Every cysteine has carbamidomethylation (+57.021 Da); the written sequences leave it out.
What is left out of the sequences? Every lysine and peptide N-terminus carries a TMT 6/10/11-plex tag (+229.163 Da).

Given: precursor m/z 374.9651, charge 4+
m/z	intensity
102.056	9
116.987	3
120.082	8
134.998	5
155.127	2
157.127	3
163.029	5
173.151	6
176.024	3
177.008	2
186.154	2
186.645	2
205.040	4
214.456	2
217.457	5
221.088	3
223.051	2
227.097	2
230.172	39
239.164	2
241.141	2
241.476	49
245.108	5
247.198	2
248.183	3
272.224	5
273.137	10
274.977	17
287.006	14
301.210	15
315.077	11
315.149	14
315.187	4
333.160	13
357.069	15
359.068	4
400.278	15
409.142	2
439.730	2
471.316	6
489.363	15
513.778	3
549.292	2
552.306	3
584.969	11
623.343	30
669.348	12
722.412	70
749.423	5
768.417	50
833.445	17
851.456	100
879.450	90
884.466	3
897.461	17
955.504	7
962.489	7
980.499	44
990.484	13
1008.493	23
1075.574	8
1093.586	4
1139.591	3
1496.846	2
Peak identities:
- y2 +LK, 489.363
- y5 +VE[Cation:Ca]E, 884.466
- y6 +A, 955.504
- y7(2+) +A, 513.778
- y8(2+) +A, 549.292
- b1 +A, 301.210
- b2 +V, 400.278
- b3 +A, 471.316
- b7, 879.450
- b8 +E, 1008.493
- b8-18, 990.484
- a7, 851.456
- a8, 980.499
- prec, 1496.846
- internal AAVE[Cation:Ca], 409.142
- immonium E, 102.056
- tag ion, 230.172
Candidates, best first:
* AVAAAVEELK with a calcium ion in place of two protons (+37.947 Da) (unlocalised), 90%
Species: Cupriavidus necator

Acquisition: The sample under study is from Cupriavidus necator H16. Experimental condition: strain: H16; material: cells. The digesting enzyme was trypsin. MS/MS acquired on Q Exactive. Processing: isotope clusters collapsed and converted to charge 1; other peaks left as measured.